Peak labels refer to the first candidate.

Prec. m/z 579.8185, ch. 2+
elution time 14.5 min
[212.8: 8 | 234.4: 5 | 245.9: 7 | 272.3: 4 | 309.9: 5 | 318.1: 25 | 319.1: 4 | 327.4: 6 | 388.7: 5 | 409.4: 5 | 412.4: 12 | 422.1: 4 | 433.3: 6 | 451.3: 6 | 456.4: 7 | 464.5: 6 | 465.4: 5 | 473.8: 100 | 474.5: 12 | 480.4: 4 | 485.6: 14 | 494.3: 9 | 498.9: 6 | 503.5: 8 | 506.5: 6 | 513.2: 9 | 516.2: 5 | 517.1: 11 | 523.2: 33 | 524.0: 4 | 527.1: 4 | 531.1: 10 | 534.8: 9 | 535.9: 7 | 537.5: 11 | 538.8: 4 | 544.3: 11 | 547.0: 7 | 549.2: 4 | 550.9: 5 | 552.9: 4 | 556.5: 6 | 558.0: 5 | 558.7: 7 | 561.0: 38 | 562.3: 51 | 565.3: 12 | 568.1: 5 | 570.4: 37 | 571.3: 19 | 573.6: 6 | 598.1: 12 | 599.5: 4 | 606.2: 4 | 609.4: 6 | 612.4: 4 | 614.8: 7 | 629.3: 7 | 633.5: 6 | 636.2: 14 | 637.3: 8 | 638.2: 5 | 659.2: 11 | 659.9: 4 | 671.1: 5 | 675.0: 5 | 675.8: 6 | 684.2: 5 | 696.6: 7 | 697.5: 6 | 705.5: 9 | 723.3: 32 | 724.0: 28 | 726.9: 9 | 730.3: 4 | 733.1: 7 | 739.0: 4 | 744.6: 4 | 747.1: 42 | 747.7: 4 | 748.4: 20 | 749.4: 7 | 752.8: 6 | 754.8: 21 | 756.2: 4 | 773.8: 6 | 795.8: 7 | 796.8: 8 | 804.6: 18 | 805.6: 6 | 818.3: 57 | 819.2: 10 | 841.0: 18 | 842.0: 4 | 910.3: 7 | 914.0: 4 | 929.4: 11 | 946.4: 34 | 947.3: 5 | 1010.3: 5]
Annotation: 318.1: y3 | 473.8: y8²⁺ | 523.2: y9²⁺ | 561.0: y5 | 570.4: precursor-H2O²⁺ | 598.1: b5 | 747.1: y6 | 818.3: y7 | 819.2: y7 iso1 | 946.4: y8 | 947.3: y8 iso1
Candidates, best first:
  IVKAWQDNGK (0.99)
Molecular formula: C52H83N15O15
Calculated monoisotopic mass: 1157.6193 Da
Precursor error: +2.7 ppm
Explained intensity: 35%
Bonds covered: 6 of 9
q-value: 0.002
Source protein: P-type Ca(2+) transporter (C8U37_10563, A0A2T5IMW7)
Protein positions: 605-614
Protein's organism: Trichococcus patagoniensis
Observed mass: 1157.622 Da

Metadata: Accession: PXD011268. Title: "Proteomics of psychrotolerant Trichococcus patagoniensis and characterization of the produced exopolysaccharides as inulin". Origin (species): Trichococcus patagoniensis. Sample conditions: strain: DSM 18806T; material: cells; treatment: growth at 0 °C; extract: French press lysate, in-gel tryptic digest; fraction: gel slice a. Protein digestion was performed with trypsin. MS/MS on LTQ Orbitrap, fragmentation by CID. Fragments were measured at unit resolution, so match them within 0.5 m/z.